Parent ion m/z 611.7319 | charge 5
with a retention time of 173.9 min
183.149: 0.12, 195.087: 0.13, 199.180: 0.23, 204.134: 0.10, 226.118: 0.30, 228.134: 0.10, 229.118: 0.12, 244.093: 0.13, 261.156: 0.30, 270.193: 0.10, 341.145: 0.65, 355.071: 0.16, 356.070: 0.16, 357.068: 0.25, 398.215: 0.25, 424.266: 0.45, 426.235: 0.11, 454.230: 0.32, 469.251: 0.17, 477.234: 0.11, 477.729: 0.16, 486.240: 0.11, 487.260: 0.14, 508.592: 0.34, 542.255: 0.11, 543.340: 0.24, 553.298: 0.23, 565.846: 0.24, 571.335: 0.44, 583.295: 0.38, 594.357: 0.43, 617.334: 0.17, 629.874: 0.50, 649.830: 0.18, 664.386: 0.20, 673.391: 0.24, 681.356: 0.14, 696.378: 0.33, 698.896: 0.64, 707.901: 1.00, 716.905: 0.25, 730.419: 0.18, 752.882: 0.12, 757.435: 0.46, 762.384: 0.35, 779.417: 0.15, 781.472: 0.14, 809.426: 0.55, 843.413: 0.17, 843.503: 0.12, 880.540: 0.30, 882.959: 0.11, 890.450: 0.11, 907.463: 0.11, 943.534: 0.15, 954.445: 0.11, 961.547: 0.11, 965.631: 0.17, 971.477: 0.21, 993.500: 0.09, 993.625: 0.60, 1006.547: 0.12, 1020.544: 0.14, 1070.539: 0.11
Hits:
1) RIPGFPIVLHGASSVPQDLVQM[Oxidation]INAHGGK, 99%
Mods: oxidation on M22
Formula: C136H220N40O38S
Theoretical neutral mass: 3053.6233 Da
Share of listed intensity explained: 74%
Protein's organism: Chlorobaculum tepidum
Neutral mass: 3053.623 Da
Stretches of unproven order: R1-I2, P3-G4, P6-I7, P16-Q17, D18-L19, G28-K29
Ion assignments: 195.087 -> int. HG, 204.134 -> y2, 226.118 -> int. PQ, 228.134 -> int. VQ, 229.118 -> int. DL, 244.093 -> int. QD, 261.156 -> y3, 270.193 -> b2, 341.145 -> int. PQD, 398.215 -> y4, 424.266 -> b4, 454.230 -> int. PQDL, 469.251 -> y5, 477.729 -> y9-NH3^2, 486.240 -> y9^2, 508.592 -> y14^3, 543.340 -> a5, 553.298 -> int. PQDLV, 565.846 -> b10^2, 571.335 -> b5, 583.295 -> y6, 594.357 -> b11^2, 629.874 -> b12^2, 649.830 -> y12^2, 664.386 -> b13-H2O^2, 673.391 -> b13^2, 681.356 -> int. PQDLVQ, 696.378 -> y7, 707.901 -> b14-H2O^2, 716.905 -> b14^2, 757.435 -> b15-H2O^2, 762.384 -> y14^2, 779.417 -> y8-CH4SO, 781.472 -> b7, 843.413 -> y8, 880.540 -> b8, 954.445 -> y9-NH3, 965.631 -> a9, 971.477 -> y9, 993.625 -> b9, 1006.547 -> y10-CH4SO, 1070.539 -> y10

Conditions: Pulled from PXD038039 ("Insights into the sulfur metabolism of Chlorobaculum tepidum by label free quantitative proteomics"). This sample is of Chlorobaculum tepidum TLS origin. Label-free proteomics of the green sulfur bacterium Chlorobaculum tepidum at different metabolic states: sulfur production (10 h), start (20 h) and end (40 h) of sulfur consumption after incubation. Whole cell lysates and purified extracellular sulfur globules were analysed. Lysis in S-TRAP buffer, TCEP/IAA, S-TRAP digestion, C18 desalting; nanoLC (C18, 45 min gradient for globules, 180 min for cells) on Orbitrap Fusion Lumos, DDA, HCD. Sample conditions: material: whole cell lysate; time: 40 hours post incubation. Peptides were produced with trypsin as the protease. Fragmentation mode: HCD.